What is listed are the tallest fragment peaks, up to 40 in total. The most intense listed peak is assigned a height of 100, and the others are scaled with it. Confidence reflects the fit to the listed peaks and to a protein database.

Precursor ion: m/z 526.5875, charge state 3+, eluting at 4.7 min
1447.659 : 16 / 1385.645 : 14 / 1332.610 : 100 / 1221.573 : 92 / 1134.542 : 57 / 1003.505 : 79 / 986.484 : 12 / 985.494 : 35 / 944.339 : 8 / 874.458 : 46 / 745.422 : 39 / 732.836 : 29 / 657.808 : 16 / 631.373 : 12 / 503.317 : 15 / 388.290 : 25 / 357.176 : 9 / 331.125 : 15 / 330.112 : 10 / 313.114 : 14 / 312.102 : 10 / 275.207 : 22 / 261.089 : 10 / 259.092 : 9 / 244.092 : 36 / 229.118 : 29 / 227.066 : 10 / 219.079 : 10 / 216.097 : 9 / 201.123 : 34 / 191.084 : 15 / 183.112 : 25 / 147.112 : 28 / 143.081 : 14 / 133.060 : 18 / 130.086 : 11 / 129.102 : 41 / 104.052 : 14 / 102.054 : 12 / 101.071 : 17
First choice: LDQSMEENQDLKK, 99%
Mods: none | Molecular formula: C64H108N18O26S | Monoisotopic mass: 1576.7403 Da | Bonds covered: 12 of 12 | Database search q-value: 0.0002 | Measured neutral mass: 1576.741 Da | Residues the ladder does not order: none
Peak identities: 101.07 immonium Q, 102.05 immonium E, 104.05 immonium M, 129.10 y1-H2O, 130.09 y1-NH3, 147.11 y1, 191.08 internal SM-CO, 201.12 a2, 216.10 internal QS, 219.08 internal SM, 229.12 b2, 244.09 internal DQ, 259.09 internal EE, 261.09 internal ME, 275.21 y2, 313.11 internal DQS-H2O, 331.13 internal DQS, 357.18 b3, 388.29 y3, 503.32 y4, 631.37 y5, 732.84 y12^2+, 745.42 y6, 874.46 y7, 985.49 y8-H2O, 986.48 y8-NH3, 1003.51 y8, 1134.54 y9, 1221.57 y10, 1332.61 y11-NH3

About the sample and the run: Peptides were produced with trypsin as the protease. For these measurements the instrument was Orbitrap Fusion Lumos.